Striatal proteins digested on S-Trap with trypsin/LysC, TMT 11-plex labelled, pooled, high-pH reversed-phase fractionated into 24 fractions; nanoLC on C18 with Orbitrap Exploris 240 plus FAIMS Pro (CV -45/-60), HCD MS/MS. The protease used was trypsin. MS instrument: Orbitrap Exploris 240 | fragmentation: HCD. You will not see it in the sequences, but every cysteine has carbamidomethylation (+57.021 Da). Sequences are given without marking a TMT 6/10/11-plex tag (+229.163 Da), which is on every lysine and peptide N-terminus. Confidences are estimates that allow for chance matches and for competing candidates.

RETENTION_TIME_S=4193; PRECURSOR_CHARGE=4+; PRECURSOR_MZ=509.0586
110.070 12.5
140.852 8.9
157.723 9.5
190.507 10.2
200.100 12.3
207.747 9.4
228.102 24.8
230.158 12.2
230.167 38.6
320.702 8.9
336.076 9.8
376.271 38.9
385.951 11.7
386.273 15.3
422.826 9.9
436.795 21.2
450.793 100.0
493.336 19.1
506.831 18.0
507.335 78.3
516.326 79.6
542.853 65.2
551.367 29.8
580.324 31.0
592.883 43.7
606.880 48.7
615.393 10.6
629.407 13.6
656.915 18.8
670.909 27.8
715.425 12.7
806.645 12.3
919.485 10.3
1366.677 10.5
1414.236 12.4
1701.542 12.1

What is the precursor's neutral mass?
2032.205 Da, the result of (m/z minus 1.00728) times 4.

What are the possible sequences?
LAKEIAQQLGM[Oxidation]K
Est. probability: 99%
Runners-up: none close

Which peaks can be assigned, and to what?
376.271 y1
580.324 y3
386.273 b3 2+
450.793 b4 2+
507.335 b5 2+
542.853 b6 2+
606.880 b7 2+
670.909 b8 2+
516.326 y3-CH4SO
629.407 y4-CH4SO
200.100 int AQ
230.167 whole tag